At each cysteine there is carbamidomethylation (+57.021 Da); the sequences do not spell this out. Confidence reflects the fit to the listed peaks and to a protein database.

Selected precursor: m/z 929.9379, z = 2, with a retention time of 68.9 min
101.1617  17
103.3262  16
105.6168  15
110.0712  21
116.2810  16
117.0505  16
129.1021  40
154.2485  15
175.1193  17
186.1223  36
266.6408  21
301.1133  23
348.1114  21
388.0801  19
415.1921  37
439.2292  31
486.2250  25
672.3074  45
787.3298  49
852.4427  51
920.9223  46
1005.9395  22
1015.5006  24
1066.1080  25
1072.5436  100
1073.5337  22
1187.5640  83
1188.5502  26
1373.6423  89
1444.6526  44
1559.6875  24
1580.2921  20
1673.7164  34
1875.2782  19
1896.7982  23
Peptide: GKNDAWDGYGGSVIYTR
Certainty: 0.99
PTMs: none; Chemical formula: C82H119N23O27; Precursor error: -1.8 ppm; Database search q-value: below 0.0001
Ion assignments:
101.1617  17 <none>
103.3262  16 <none>
105.6168  15 <none>
110.0712  21 <none>
116.2810  16 <none>
117.0505  16 <none>
129.1021  40 <none>
154.2485  15 <none>
175.1193  17 <y1>
186.1223  36 <b2>
266.6408  21 <none>
301.1133  23 <int. NDA>
348.1114  21 <none>
388.0801  19 <none>
415.1921  37 <b4>
439.2292  31 <y3>
486.2250  25 <b5>
672.3074  45 <b6>
787.3298  49 <b7>
852.4427  51 <y8>
920.9223  46 <p-H2O(2+)>
1005.9395  22 <none>
1015.5006  24 <y9>
1066.1080  25 <none>
1072.5436  100 <y10>
1073.5337  22 <none>
1187.5640  83 <y11>
1188.5502  26 <none>
1373.6423  89 <y12>
1444.6526  44 <none>
1559.6875  24 <y14>
1580.2921  20 <none>
1673.7164  34 <none>
1875.2782  19 <none>
1896.7982  23 <none>

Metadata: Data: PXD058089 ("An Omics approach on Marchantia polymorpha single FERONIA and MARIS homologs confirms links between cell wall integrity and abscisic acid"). The material is from Marchantia polymorpha. Sample conditions: run type: fraction series; material: thallus with rhizoids; pooled conditions: Tak-1, Tak-2, Mpfer-1, Mpmri-1; extract: strong cation exchange fractionation; fraction: SCX fraction 8. The proteins were cleaved with trypsin. The instrument in this experiment was Q Exactive Plus; ions were fragmented by HCD.